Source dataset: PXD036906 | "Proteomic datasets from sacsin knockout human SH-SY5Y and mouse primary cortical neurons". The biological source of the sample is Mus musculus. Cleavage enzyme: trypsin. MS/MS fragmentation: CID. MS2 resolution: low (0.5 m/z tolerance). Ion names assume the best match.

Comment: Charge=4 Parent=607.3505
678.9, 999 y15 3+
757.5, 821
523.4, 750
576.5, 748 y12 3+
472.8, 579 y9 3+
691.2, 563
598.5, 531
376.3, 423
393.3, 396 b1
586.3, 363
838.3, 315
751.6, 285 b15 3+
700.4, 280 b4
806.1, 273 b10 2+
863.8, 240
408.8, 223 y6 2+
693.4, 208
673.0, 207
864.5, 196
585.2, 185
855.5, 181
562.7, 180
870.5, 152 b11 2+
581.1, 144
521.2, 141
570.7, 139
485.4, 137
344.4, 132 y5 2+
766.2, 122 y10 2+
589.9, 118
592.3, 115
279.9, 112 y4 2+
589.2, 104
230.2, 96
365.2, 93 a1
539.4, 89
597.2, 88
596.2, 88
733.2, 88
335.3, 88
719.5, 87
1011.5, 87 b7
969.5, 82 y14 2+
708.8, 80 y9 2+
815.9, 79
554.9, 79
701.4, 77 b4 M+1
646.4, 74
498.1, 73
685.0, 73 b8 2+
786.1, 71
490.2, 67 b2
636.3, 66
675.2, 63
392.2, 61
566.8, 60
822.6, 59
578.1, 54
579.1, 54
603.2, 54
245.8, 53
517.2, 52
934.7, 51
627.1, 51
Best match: (+229.16)-YPPLPVDK(+229.16)LEEEINRR [99%]
Modified residues: a TMT 6/10/11-plex tag on the N-terminus and a TMT 6/10/11-plex tag on K8 | Molecular formula: C104[13C]8H182N26[15N]2O31 | Calculated monoisotopic mass: 2425.3735 Da | Backbone bonds with an ion: 10 of 15 | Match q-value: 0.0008 | From protein: Receptor-type tyrosine-protein phosphatase alpha (Ptpra, P18052) | Precursor neutral mass: 2425.373 Da | Order taken from the database: P3-L4, P5-V6, L9-E10, I13-R15